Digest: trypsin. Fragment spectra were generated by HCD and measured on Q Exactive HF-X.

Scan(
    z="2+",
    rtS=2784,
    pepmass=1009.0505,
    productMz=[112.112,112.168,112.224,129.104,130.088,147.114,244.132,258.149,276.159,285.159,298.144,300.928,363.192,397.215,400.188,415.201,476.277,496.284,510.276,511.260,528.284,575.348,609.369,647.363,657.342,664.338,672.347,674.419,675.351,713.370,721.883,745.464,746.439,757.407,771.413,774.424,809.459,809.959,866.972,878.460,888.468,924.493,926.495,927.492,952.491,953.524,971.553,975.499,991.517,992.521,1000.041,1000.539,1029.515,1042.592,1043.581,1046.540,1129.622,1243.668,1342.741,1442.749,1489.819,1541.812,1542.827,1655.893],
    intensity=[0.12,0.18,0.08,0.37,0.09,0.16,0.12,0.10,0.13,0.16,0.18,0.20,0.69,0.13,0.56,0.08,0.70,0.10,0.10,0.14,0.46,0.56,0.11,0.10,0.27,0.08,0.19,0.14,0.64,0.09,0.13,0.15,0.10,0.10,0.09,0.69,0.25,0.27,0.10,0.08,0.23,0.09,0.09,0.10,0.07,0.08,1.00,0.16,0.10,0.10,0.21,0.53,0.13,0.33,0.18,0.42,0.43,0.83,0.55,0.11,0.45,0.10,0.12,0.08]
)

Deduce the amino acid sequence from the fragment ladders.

Precursor record: m/z 1009.0505 | charge 2+ | neutral mass 2016.086 Da.

y series, read from the C-terminus, beginning at water plus a proton (19.018):
y1 147.114: +128.096 = K
y2 276.159: +129.045 = E
y3 363.192: +87.033 = S
y4 476.277: +113.085 = L/I
y5 575.348: +99.071 = V
y6 674.419: +99.071 = V
y7 745.464: +71.045 = A
y9 971.553: +226.089 = tentatively E + P, order unknown
y10 1042.592: +71.039 = A
y11 1129.622: +87.030 = S
y12 1243.668: +114.046 = N
y13 1342.741: +99.073 = V
y14 1489.819: +147.078 = F
Subtract the last y ion from the whole peptide (MH+): 527.27 = an unassigned stretch

The b series is read from the N-terminus and starts from a proton (1.007):
b ion 285.159: +284.152 = tentatively Q + R, order unknown
b ion 400.188: +115.029 = D
b ion 528.284: +128.096 = K
b ion 675.351: +147.067 = F
b ion 774.424: +99.073 = V
b ion 888.468: +114.044 = N
b ion 975.499: +87.031 = S
b ion 1046.540: +71.041 = A
b ion 1442.749: +396.209 = an unassigned stretch
b ion 1541.812: +99.063 = V

These singly charged ions give only part of the sequence: [284.152]DKFVNSA[226.089]AVVLSEK. Each L may be isoleucine.

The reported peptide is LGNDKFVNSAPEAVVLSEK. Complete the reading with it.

284.152: LGN, 284.148 by calculation
226.089: PE, 226.095 by calculation
Total: 2016.053 Da calculated, 2016.086 Da from the precursor.

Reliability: 0.99
Ion assignments: y1 at 147.114, y2 at 276.159, y3 at 363.192, y4 at 476.277, y5 at 575.348, y6 at 674.419, y7 at 745.464, y9 at 971.553, y10 at 1042.592, y11 at 1129.622, y12 at 1243.668, y13 at 1342.741, y14 at 1489.819, y15^2 at 809.459, y16^2 at 866.972, b3 at 285.159, b4 at 400.188, b5 at 528.284, b6 at 675.351, b7 at 774.424, b8 at 888.468, b9 at 975.499, b10 at 1046.540, b13^2 at 672.347, b14 at 1442.749, b14^2 at 721.883, b15 at 1541.812, b15^2 at 771.413, y1-H2O at 129.104, y1-NH3 at 130.088, y2-H2O at 258.149, b5-H2O at 510.276, b5-NH3 at 511.260, b6-H2O at 657.342, b10-NH3 at 1029.515, b14-NH3^2 at 713.370, a6 at 647.363, precursor-H2O^2 at 1000.041, precursor-NH3^2 at 1000.539, int(DK) at 244.132, int(APE) at 298.144, int(PEAV) at 397.215, int(GNDK) at 415.201, int(PEAVV) at 496.284, int(PEAVVL) at 609.369, y15^2 iso1 at 809.959, b15 iso1 at 1542.827